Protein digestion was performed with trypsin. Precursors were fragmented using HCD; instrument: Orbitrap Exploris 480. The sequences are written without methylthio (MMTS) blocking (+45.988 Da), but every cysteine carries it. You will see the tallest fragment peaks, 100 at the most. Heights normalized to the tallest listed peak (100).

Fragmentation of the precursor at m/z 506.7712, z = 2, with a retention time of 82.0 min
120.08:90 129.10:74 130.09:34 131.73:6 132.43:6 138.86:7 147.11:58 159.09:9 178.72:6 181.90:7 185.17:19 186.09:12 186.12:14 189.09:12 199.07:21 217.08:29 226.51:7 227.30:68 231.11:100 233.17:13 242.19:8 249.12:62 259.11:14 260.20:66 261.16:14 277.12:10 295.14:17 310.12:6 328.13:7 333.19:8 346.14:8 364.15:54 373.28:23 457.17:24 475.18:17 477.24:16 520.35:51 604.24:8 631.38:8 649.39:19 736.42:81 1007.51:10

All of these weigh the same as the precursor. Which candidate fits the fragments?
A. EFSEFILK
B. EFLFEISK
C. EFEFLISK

A, which is EFSEFILK. Matched b and y ions stand at 8 for A, 3 for B and 3 for C.

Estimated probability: 0.99
Fragment assignments: F immonium (120.08), y1-H2O+ (129.10), y1-NH3+ (130.09), y1+ (147.11), int SE-CO (189.09), int SE-H2O (199.07), int SE (217.08), int FI-CO (233.17), y2-H2O+ (242.19), a2+ (249.12), b2-H2O+ (259.11), y2+ (260.20), int FI (261.16), b2+ (277.12), b3-H2O+ (346.14), b3+ (364.15), y3+ (373.28), b4-H2O+ (475.18), int SEFI (477.24), y4+ (520.35), y5-H2O+ (631.38), y5+ (649.39), y6+ (736.42)